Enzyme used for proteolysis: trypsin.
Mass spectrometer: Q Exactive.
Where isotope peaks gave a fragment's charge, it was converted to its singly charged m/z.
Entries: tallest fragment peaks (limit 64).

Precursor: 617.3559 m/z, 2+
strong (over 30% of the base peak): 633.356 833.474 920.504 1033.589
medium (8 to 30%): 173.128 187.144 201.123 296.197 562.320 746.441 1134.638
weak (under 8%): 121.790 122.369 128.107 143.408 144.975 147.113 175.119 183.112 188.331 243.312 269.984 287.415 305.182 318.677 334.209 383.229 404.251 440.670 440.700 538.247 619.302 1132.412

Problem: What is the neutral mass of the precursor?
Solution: 1232.697 Da, which is the difference m/z − 1.00728 multiplied by 2.

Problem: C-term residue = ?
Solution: K, lysine.

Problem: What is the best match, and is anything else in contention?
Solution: VTLSSLASAVSAK
ID confidence: confident

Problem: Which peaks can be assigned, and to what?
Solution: 147.113 -> y1; 173.128 -> a2; 183.112 -> b2-H2O; 201.123 -> b2; 296.197 -> b3-H2O; 305.182 -> y3; 383.229 -> b4-H2O; 404.251 -> y4; 562.320 -> y6; 633.356 -> y7; 746.441 -> y8; 833.474 -> y9; 920.504 -> y10; 1033.589 -> y11; 1134.638 -> y12